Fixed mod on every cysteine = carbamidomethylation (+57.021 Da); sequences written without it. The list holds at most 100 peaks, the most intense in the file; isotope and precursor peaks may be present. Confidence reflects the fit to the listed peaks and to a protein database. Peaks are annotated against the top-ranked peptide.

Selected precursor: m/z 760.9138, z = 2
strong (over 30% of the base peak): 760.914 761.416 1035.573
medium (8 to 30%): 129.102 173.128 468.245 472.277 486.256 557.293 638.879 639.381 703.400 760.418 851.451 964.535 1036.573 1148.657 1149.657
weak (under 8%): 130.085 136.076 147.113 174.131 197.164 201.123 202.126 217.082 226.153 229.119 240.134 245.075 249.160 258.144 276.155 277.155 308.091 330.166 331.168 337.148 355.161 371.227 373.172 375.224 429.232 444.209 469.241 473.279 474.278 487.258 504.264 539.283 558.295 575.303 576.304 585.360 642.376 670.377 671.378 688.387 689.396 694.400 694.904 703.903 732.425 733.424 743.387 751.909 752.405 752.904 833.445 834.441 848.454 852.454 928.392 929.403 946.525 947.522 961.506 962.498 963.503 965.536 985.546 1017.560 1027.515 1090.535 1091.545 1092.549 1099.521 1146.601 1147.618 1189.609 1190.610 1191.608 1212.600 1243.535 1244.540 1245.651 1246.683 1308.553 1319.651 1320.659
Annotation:
mz,ion
147.113,y1
276.155,y2
375.224,y3
504.264,y4
575.303,y5
688.387,y6
851.451,y7
964.535,y8
1035.573,y9
1148.657,y10
638.879,y11++
703.400,y12++
245.075,b2
373.172,b3
486.256,b4
557.293,b5
670.377,b6
833.445,b7
946.525,b8
1017.560,b9
1146.601,b10
129.102,y1-H2O
130.085,y1-NH3
258.144,y2-H2O
694.400,y12-H2O++
355.161,b3-H2O
468.245,b4-H2O
539.283,b5-H2O
217.082,a2
751.909,precursor-H2O++
752.405,precursor-NH3++
760.914,precursor++
229.119,internal EV
249.160,internal LY-CO
277.155,internal LY
371.227,internal EKL
136.076,imm(Y)
487.258,b4 iso1
558.295,b5 iso1
576.304,y5 iso1
639.381,y11++ iso1
671.378,b6 iso1
689.396,y6 iso1
694.904,y12-H2O++ iso1
703.903,y12++ iso1
752.904,precursor-NH3++ iso1
761.416,precursor++ iso1
834.441,b7 iso1
852.454,y7 iso1
947.522,b8 iso1
965.536,y8 iso1
1036.573,y9 iso1
1149.657,y10 iso1
Possible sequences:
- DEKLALYLAEVEK 0.99
PTMs: none
Formula: C69H113N15O23
Theoretical neutral mass: 1519.8134 Da
Bond coverage: 12 of 12
Precursor neutral mass: 1519.813 Da
Probably mixed in: SIEVENDFLPVEK/2 at m/z 759.89, with b2 201.123, b3 330.166, b4 429.232, y4 472.277, y5 585.360, y6 732.425, y9 1090.535, y10 1189.609

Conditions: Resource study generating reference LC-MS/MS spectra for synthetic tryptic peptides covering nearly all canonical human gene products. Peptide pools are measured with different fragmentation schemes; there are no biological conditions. Recorded for this sample: run type: standard. The method of fragmentation was HCD. These are synthetic peptides, not a digest.